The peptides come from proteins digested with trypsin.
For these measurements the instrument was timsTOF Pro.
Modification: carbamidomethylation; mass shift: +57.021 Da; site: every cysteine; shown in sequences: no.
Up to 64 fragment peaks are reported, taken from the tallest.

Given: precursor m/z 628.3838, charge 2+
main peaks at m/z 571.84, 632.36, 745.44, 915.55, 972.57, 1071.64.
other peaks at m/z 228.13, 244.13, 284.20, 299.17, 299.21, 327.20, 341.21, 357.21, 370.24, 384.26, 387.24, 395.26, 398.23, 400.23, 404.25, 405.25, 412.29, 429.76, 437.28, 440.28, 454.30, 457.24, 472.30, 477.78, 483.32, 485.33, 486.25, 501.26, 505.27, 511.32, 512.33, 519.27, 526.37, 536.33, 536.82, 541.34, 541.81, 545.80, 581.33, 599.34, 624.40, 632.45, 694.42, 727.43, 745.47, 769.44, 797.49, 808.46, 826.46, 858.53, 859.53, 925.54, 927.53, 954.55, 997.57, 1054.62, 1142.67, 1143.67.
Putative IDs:
1. LAVGGILIDKEK: very high
Modified residues: none
Elemental formula: C57H102N14O17
Monoisotopic mass: 1254.7547 Da
Order taken from the database: K10-K12
Interpreted peaks: 404.25 is y3 | 519.27 is y4 | 632.36 is y5 | 745.44 is y6 | 858.53 is y7 | 429.76 is y7++ | 915.55 is y8 | 972.57 is y9 | 1071.64 is y10 | 536.33 is y10++ | 1142.67 is y11 | 571.84 is y11++ | 284.20 is b3 | 341.21 is b4 | 511.32 is b6 | 624.40 is b7 | 501.26 is y4-H2O | 727.43 is y6-H2O | 954.55 is y9-H2O | 477.78 is y9-H2O++ | 1054.62 is y10-NH3 | 483.32 is a6 | 228.13 is int(AVG) | 244.13 is int(DK) | 327.20 is int(VGGI) | 357.21 is int(IDK) | 486.25 is int(IDKE) | 859.53 is y7 M+1 | 1143.67 is y11 M+1